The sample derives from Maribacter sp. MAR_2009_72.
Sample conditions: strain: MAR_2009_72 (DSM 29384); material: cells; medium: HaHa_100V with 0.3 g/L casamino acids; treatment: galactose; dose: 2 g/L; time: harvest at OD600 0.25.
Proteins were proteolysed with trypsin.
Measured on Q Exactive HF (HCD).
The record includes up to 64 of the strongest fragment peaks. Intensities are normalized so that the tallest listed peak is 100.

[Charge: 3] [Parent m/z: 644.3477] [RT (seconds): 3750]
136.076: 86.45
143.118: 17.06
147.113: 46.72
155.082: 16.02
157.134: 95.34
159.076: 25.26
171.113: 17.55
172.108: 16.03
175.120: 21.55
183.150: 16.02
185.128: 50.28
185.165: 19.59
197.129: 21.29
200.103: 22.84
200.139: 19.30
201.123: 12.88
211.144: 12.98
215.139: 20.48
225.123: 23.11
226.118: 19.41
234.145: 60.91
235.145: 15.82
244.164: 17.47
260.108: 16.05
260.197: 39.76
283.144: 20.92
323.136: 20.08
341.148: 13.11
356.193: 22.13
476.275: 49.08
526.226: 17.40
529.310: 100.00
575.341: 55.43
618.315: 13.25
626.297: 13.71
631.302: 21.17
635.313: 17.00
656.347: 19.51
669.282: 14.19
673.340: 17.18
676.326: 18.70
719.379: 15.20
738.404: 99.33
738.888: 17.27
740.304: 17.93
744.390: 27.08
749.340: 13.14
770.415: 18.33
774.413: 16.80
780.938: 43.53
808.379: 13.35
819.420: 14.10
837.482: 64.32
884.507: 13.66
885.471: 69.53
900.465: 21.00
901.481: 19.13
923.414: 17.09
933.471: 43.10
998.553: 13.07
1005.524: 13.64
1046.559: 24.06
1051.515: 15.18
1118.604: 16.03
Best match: ALVDKEYNLFYVSEIK
ID confidence: high
Chemical formula: C91H139N19O27
Precursor error: +6.5 ppm
Peak annotations: 147.113 (y1), 260.197 (y2), 476.275 (y4), 575.341 (y5), 738.404 (y6), 885.471 (y7), 998.553 (y8), 185.128 (b2), 819.420 (b7), 933.471 (b8), 1046.559 (b9), 719.379 (b12-H2O²⁺), 157.134 (a2), 136.076 (imm(Y))